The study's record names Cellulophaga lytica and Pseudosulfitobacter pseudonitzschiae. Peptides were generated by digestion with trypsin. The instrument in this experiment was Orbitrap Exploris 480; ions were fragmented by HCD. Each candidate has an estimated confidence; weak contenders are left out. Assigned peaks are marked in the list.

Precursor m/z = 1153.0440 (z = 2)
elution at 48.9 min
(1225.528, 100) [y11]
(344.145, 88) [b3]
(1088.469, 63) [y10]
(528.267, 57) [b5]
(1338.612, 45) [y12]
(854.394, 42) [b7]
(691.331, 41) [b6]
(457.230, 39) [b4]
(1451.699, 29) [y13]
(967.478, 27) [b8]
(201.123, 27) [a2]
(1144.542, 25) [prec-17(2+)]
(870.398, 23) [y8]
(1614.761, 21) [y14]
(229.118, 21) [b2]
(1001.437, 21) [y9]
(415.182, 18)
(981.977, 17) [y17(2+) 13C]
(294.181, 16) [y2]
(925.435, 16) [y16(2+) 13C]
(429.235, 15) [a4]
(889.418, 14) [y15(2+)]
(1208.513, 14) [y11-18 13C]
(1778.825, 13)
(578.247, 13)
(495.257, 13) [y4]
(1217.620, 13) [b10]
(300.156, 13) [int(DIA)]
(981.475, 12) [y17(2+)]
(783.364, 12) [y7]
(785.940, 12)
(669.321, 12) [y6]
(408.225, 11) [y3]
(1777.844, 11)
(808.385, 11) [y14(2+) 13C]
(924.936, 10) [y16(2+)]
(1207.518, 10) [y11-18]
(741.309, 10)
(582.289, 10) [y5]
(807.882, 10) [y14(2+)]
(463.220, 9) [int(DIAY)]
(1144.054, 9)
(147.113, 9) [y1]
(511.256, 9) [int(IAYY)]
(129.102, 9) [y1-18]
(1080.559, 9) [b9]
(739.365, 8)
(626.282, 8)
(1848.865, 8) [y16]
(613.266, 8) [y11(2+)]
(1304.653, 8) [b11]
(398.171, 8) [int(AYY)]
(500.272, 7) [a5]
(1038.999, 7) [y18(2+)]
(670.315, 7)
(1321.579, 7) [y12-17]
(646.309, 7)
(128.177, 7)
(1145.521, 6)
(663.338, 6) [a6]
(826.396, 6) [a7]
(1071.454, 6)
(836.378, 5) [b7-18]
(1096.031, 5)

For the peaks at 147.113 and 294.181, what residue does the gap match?
A difference of 147.068 is observed; it matches phenylalanine (F), residue mass 147.068.

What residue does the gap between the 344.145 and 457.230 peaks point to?
Taking the difference yields 113.085, in agreement with leucine or isoleucine (L/I), residue mass 113.084.

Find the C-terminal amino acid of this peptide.
That is lysine (K).

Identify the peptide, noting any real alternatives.
1) DIDIAYYLIHSMSNSSSNFK: 99%